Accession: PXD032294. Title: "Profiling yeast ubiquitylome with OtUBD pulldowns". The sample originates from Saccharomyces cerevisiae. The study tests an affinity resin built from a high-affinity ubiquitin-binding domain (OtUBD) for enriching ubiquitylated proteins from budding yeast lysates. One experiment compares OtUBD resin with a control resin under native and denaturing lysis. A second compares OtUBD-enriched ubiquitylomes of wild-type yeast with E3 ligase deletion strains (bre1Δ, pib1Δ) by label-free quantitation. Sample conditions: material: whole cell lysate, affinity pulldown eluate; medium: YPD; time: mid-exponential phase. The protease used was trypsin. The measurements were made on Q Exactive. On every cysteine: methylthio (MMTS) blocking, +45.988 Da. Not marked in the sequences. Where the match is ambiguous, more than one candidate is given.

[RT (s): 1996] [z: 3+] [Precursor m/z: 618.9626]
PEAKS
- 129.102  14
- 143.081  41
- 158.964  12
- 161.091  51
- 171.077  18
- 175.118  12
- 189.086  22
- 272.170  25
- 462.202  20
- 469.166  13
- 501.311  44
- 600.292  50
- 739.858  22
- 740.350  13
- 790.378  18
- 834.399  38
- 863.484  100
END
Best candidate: STSTFSDHEPQHTKPR
Match confidence: 0.90
Modified residues: none | Chemical formula: C78H119N25O28 | Theoretical neutral mass: 1853.8656 Da | Backbone bonds with an ion: 7 of 15 | Protein: Transcriptional regulatory protein TOD6 (TOD6, P34219) | Position in protein: 201-216 | Taxon: Saccharomyces cerevisiae | Measured neutral mass: 1853.866 Da
Peak assignments: y7 = 863.484; a2 = 161.091; y4 = 501.311; y2 = 272.170; b2 = 189.086; y12++ = 739.858; b2-H2O = 171.077; y13++ = 790.378; int. SDHE = 469.166; y1 = 175.118